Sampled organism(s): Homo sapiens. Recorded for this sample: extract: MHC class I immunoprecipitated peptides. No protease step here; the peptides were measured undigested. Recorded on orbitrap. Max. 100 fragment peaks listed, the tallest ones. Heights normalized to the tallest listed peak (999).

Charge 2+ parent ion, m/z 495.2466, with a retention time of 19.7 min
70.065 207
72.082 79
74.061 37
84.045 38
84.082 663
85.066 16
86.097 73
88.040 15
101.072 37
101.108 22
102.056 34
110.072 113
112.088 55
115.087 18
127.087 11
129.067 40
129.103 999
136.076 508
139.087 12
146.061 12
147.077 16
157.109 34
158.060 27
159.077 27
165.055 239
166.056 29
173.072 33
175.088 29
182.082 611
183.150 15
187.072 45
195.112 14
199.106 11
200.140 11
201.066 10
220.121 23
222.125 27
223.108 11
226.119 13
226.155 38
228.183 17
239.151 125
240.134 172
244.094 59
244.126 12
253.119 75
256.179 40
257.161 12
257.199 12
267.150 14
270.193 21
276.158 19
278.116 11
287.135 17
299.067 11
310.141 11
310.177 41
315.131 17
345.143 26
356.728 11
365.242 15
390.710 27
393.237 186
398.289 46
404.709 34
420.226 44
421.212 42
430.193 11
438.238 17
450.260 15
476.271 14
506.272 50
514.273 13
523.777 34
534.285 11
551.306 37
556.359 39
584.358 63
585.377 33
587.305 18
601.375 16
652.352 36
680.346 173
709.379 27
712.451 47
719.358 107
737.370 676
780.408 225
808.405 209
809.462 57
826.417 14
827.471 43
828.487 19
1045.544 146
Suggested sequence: RVHTGEGAY
Match confidence: high
Modified residues: none
Precursor mass error: +6.1 ppm
Cleavages seen: 6 of 8
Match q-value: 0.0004
Precursor neutral mass: 988.479 Da
Labelled peaks: 72.082 -> immonium V, 74.061 -> immonium T, 84.045 -> immonium E-H2O, 101.072 -> internal GA-CO, 102.056 -> immonium E, 110.072 -> immonium H, 112.088 -> immonium R-NH3, 129.067 -> internal GA, 136.076 -> immonium Y, 159.077 -> internal TG, 182.082 -> y1, 187.072 -> internal GE, 228.183 -> a2, 239.151 -> b2-NH3, 244.094 -> internal GEG, 253.119 -> y2, 256.179 -> b2, 267.150 -> b5-H2O++, 276.158 -> b5++, 310.141 -> y3, 315.131 -> internal GEGA, 345.143 -> internal TGEG, 365.242 -> a3, 393.237 -> b3, 404.709 -> b8++, 476.271 -> b4-H2O, 534.285 -> b5-NH3, 551.306 -> b5, 652.352 -> a6, 680.346 -> b6, 709.379 -> a7, 719.358 -> b7-H2O, 737.370 -> b7, 780.408 -> a8, 808.405 -> b8